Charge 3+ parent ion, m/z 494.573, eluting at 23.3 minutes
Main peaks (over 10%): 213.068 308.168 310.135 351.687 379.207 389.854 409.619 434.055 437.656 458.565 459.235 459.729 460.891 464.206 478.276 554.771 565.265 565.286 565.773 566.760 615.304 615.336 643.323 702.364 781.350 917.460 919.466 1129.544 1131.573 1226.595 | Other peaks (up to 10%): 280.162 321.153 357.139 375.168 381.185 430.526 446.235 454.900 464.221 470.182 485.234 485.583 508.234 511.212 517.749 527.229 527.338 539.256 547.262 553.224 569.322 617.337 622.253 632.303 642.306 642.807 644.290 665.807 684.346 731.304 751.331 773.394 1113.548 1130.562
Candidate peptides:
1. TPGPPDSGASHVGFR | almost certain
PTMs: none
Chemical formula: C64H96N20O21
Calculated monoisotopic mass: 1480.7059 Da
Explained intensity: 47%
Protein: Formylglycine-generating sulfatase (CCNA_01231, A0A0H3C7M5)
Protein positions: 317-331
Interpreted peaks: y12 (1226.60), y4 (478.28), b6 (565.27), y9 (917.46), y3 (379.21), y5 (615.34), y14+++ (460.89), y6 (702.36), y5++ (308.17), y9++ (459.24), y6++ (351.69), y11 (1129.54), y13++ 13C (642.81), internal-SHVG (381.19), y6-H2O (684.35), b6-H2O (547.26), internal-PDSG (357.14), y10-NH3++ (508.23), y7 (773.39), y13++ (642.31)

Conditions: The biological material was derived from Caulobacter vibrioides NA1000. Washed cell pellets lysed by pressure disruption with 0.01% SDS; FASP with DTT/iodoacetamide and overnight trypsin digestion; nanoElute C18 25 cm nano-LC coupled to timsTOF Pro, DDA-PASEF, Mascot search. Experimental condition: strain: NA1000; material: whole cells. enzyme=trypsin. Spectra from timsTOF Pro.